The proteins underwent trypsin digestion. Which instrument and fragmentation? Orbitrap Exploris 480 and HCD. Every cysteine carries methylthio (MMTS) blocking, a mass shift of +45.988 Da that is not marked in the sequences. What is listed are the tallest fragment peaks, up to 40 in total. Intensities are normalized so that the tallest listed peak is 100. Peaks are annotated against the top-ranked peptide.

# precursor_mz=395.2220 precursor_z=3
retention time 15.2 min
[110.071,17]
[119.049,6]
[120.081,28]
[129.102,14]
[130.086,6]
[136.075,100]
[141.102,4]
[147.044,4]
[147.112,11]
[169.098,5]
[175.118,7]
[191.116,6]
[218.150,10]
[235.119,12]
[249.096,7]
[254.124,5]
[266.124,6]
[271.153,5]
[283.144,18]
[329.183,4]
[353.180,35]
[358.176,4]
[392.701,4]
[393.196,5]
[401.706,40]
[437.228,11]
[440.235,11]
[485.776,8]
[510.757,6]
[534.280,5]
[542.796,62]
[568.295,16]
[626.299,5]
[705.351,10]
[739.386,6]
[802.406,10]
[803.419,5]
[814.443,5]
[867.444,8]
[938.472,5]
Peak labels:
y(1)+ 147.112
y(2)+ 218.150
y(9)+ 814.443
y(10)++ 485.776
y(11)++ 542.796
y(1)-H2O+ 129.102
y(1)-NH3+ 130.086
y(3)-NH3+ 329.183
y(11)-NH3++ 534.280
b(11)-NH3++ 510.757
Best candidate: VNRPGGGSLQAK (probable)
Molecular formula: C49H86N18O16
Calculated monoisotopic mass: 1182.6469 Da
Backbone bonds with an ion: 5 of 11